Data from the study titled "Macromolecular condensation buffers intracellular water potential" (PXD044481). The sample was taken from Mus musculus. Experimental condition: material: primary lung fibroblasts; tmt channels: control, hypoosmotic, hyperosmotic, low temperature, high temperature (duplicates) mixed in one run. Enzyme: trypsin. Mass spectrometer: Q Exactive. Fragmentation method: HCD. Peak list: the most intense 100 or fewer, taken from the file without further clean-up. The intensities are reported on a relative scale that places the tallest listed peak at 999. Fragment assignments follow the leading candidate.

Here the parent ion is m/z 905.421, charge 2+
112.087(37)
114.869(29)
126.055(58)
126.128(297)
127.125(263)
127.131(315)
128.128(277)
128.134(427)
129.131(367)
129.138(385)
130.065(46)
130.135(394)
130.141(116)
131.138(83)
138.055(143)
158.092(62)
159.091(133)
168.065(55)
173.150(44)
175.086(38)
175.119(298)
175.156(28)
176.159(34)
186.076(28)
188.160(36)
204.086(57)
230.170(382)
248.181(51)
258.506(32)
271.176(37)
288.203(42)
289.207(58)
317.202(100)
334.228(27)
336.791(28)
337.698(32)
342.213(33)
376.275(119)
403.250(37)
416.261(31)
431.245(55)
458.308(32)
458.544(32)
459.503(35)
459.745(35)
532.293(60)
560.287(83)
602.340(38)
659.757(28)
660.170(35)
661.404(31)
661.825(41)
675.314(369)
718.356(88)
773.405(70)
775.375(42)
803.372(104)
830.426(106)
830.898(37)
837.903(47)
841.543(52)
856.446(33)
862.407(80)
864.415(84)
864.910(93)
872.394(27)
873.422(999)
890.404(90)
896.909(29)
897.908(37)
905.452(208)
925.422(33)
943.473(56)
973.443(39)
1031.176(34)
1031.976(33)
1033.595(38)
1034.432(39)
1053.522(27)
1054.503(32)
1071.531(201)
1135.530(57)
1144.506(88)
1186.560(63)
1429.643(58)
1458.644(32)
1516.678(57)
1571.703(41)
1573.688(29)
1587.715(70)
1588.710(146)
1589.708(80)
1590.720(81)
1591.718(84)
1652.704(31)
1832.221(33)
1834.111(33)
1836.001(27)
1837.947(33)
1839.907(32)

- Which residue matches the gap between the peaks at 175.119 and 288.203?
  The match is leucine or isoleucine (L/I): gap 113.084, residue mass 113.084.

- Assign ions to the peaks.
  y1 175.119, y2 288.203, y3 416.261, y4 602.340, y6 773.405, y9 1135.530, b1 317.202, b2 431.245, b3 560.287, b4 675.314, b5 803.372, b6 890.404, y1-NH3 158.092, y2-NH3 271.176, y7-CH4SO 856.446, y8-CH4SO 943.473, y9-CH4SO 1071.531, y10-CH4SO 1186.560, y12-CH4SO 1429.643, b6-H2O 872.394, b7-CH4SO 973.443, b9-CH4SO 1144.506, b11-CH4SO 1458.644, a1 289.207, a2 403.250, a3 532.293, a5 775.375, a6 862.407, p-CH4SO^2 873.422, p-NH3^2 896.909, Imm-R-NH3 112.087, Imm-W 159.091, whole tag 230.170, reporter 126.128, reporter 127.125, reporter 127.131, reporter 128.128, reporter 128.134, reporter 129.131, reporter 129.138, reporter 130.135, reporter 130.141, reporter 131.138

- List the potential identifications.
  * (tmt)-SNEDQSM(ox)GNWQIR	very strong, 99%

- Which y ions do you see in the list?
  y1, y2, y3, y4, y6 and y9.